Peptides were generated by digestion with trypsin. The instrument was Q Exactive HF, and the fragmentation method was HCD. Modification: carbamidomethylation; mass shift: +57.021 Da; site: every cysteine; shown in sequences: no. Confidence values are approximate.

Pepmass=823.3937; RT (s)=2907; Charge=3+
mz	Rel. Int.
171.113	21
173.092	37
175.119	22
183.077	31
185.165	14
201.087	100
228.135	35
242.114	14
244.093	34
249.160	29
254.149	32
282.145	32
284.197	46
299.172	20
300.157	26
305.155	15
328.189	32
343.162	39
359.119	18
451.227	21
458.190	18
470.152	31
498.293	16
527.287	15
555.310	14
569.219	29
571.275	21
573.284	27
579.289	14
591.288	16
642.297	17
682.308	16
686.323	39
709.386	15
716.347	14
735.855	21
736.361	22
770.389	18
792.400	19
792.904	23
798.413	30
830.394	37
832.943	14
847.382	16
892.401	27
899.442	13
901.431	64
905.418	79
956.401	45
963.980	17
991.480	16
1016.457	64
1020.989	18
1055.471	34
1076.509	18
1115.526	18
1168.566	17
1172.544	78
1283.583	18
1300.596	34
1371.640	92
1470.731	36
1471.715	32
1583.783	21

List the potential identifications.
1. EAVQDGADVLVAQGVDAGGHQFER, 99%

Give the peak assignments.
internal-AV: 171.113
a2: 173.092
y1: 175.119
b2-18: 183.077
b2: 201.087
internal-VQ: 228.135
internal-QD: 244.093
b3-18: 282.145
internal-LVA: 284.197
internal-AVQ: 299.172
b3: 300.157
internal-DVL: 328.189
internal-VQD: 343.162
internal-DGAD: 359.119
y3: 451.227
y4: 579.289
y12-17^2: 642.297
y13^2: 686.323
y5: 716.347
y14^2: 735.855
y14^2 13C: 736.361
y15^2: 792.400
y15^2 13C: 792.904
y7: 830.394
y16-18^2: 832.943
y17^2: 899.442
y8: 901.431
y9: 1016.457
y20^2: 1020.989
y21-17^2: 1076.509
y10: 1115.526
b12: 1168.566
y11: 1172.544
y12-17: 1283.583
y12: 1300.596
y13: 1371.640
y14: 1470.731
y15: 1583.783

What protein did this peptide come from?
Uncharacterized protein (BJF96_g6575, A0A2J8DCU7), residues 152 to 175.

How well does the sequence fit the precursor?
We calculate m/z 823.3982, so the error is -5.5 ppm.

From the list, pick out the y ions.
y1, y3, y4, y5, y7, y8, y9, y10, y11, y12, y13, y14, y15, y17 and y20.